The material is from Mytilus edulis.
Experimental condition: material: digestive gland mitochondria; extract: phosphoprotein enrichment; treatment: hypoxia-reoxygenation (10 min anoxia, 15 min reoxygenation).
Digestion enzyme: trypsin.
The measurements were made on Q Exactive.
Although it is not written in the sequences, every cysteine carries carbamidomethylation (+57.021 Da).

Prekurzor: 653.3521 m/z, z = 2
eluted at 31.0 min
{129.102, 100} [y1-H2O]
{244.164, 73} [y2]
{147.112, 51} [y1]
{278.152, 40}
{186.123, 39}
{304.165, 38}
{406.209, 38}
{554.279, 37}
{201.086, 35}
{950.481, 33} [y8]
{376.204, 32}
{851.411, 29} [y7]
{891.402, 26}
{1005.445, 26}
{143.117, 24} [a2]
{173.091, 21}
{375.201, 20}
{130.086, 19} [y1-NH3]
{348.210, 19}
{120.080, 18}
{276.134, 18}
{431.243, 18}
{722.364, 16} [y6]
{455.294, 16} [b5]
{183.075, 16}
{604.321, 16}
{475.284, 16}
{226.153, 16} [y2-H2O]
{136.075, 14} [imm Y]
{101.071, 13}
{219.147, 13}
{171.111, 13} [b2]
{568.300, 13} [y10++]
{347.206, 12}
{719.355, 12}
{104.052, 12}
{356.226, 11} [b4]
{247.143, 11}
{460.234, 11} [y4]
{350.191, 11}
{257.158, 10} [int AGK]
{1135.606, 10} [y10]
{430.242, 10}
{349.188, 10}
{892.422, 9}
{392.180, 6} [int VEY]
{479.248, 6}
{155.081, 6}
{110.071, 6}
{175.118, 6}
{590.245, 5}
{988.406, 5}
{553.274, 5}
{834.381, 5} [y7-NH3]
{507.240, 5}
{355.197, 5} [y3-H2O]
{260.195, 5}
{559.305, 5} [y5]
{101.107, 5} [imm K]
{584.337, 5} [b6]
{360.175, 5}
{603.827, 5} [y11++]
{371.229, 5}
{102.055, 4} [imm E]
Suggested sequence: VAGKVEYVSEPK, 90%
Modified residues: none
Chemical formula: C59H96N14O19
Theoretical neutral mass: 1304.6976 Da